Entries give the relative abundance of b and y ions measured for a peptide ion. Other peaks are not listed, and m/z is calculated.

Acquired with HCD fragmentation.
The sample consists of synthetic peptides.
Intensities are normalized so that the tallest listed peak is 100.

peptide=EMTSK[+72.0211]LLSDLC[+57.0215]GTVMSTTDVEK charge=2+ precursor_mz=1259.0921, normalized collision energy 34
147.113 51 y1
591.298 52 y5
692.346 100 y6
779.378 80 y7
910.419 86 y8

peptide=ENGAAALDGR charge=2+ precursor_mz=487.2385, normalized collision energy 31
175.119 100 y1
232.140 42 y2
244.093 10 b2
266.148 1 y5^2
301.114 11 b3
301.666 3 y6^2
347.167 15 y3
365.696 3 y8^2
422.717 6 y9^2
443.188 1 b5
460.251 41 y4
514.226 3 b6
531.289 57 y5
602.326 66 y6
673.363 7 y7
730.384 26 y8

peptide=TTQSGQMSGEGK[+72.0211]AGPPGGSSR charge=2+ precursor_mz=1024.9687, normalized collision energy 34
175.119 9 y1
203.103 4 b2
262.151 5 y2
331.161 4 b3
349.183 5 y3
406.204 8 y4
418.193 6 b4
463.226 13 y5
475.215 3 b5
560.279 28 y6
603.273 5 b6
657.331 79 y7
714.353 100 y8
734.314 3 b7
785.390 69 y9
821.346 2 b8
985.506 14 y10
1042.528 61 y11
1064.431 1 b11
1171.570 14 y12
1228.592 56 y13
1264.547 1 b12
1315.624 79 y14
1446.664 49 y15
1574.723 7 y16
1631.744 21 y17
1700.754 2 b18
1718.776 20 y18
1846.835 1 y19

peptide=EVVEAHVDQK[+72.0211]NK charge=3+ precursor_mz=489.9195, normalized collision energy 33
131.081 1 y2^2
147.113 27 y1
229.118 37 b2
261.156 26 y2
328.187 1 b3
333.166 2 b6^2
440.214 4 b8^2
461.272 18 y3
470.746 100 y7^2
506.265 68 y8^2
570.786 72 y9^2
589.330 22 y4
620.320 66 y10^2
661.323 3 b11^2
665.325 2 b6
669.854 4 y11^2
704.357 83 y5
803.426 87 y6
940.485 22 y7
1011.522 15 y8
1140.564 2 y9

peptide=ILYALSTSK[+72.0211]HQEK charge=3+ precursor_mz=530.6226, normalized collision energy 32
147.113 52 y1
227.175 96 b2
271.140 10 y4^2
276.155 13 y2
371.198 4 y5^2
390.239 7 b3
404.214 13 y3
414.714 4 y6^2
461.276 6 b4
465.238 13 y7^2
508.754 56 y8^2
541.273 34 y4
565.296 70 y9^2
574.360 1 b5
600.815 81 y10^2
661.392 15 b6
682.346 100 y11^2
722.378 2 b12^2
738.888 39 y12^2
741.389 8 y5
828.421 39 y6
929.469 42 y7
1016.501 95 y8
1129.585 36 y9
1200.622 17 y10

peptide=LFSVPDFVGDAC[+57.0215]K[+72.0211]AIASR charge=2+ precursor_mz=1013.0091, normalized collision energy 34
175.119 30 y1
261.160 100 b2
262.151 14 y2
333.188 35 y3
348.192 98 b3
446.272 15 y4
447.260 6 b4
517.309 26 y5
717.425 14 y6
1120.542 29 y10

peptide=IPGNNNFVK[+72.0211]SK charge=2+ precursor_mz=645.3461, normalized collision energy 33
147.113 11 y1
211.144 4 b2
234.145 22 y2
268.166 1 b3
382.208 1 b4
434.261 27 y3
496.251 1 b5
533.329 12 y4
588.804 100 y10^2
610.294 1 b6
680.398 7 y5
757.363 2 b7
794.441 6 y6
856.431 3 b8
908.484 7 y7
1022.527 10 y8
1079.548 31 y9
1176.601 13 y10